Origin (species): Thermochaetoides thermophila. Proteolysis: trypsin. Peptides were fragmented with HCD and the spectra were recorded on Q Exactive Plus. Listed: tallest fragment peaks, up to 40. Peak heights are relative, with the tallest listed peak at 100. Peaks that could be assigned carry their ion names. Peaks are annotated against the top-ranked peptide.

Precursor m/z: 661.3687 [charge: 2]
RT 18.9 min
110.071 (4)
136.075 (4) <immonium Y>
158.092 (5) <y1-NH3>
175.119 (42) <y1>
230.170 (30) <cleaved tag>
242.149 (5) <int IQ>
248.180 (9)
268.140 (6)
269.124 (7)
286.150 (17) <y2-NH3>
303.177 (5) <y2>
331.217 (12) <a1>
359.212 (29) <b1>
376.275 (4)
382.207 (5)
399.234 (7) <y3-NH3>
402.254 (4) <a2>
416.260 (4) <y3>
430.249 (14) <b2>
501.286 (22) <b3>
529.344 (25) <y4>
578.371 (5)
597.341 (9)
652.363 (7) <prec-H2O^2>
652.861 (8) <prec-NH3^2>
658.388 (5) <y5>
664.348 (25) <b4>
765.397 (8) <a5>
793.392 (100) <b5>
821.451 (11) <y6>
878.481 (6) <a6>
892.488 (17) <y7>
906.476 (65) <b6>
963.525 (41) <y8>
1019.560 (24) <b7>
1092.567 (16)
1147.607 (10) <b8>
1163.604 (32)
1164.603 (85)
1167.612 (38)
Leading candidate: [TMT6plex]-EAAYEIIQR
Confidence: 99%
Mods: a TMT 6/10/11-plex tag on the N-terminus; Intensity explained: 72%; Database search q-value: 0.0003; Protein's organism: Chaetomium thermophilum; Precursor neutral mass: 1320.723 Da; Order not shown by the fragments: none